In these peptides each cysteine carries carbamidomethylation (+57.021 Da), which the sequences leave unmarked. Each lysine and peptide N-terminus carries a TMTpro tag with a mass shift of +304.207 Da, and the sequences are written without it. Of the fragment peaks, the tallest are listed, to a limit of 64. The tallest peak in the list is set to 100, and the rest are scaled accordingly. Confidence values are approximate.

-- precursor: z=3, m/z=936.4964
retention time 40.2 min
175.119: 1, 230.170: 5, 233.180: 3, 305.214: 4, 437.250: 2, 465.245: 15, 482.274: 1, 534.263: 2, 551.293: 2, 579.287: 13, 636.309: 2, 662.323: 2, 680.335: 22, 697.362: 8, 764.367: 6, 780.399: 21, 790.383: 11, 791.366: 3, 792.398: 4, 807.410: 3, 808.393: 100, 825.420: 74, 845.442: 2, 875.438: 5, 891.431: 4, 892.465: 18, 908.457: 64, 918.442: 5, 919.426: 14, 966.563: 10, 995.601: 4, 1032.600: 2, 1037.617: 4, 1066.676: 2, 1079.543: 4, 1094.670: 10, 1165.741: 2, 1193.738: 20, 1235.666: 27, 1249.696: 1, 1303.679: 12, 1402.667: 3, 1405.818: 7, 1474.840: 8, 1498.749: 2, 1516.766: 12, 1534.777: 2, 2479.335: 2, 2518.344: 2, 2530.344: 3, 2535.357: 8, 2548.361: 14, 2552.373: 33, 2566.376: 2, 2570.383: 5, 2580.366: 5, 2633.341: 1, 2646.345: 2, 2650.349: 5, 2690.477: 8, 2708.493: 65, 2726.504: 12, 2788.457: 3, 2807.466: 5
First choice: EKEVVPDS(ph)PGDKGSTNR
Reliability: high
Other possibilities: none close
Modified residues: phosphorylation on S8 | Theoretical neutral mass: 2806.4684 Da | Bonds covered: 8 of 16 | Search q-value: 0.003 | Observed mass: 2806.467 Da | Stretches of unproven order: E1-E3, P6-D7, P9-D11, G13-N16
Interpreted peaks:
mz,ion
175.119,y1
305.214,intact tag
534.263,y5
966.563,y6
995.601,b3
1066.676,a4
1094.670,b4
1165.741,a5
1193.738,b5
1235.666,y9
1402.667,y10
1405.818,b7
1474.840,b8-H3PO4
1516.766,y12-H3PO4
2633.341,b16
2807.466,parent

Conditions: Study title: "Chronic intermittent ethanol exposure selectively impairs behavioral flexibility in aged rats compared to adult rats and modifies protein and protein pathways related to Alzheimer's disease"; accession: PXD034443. Origin (species): Rattus norvegicus. The sample: material: hippocampus; time: young adult (8 weeks old at start); tmt mix: ethanol gavage and water gavage rats; fraction: 17. The proteins were cleaved with trypsin. Which instrument? Q Exactive HF.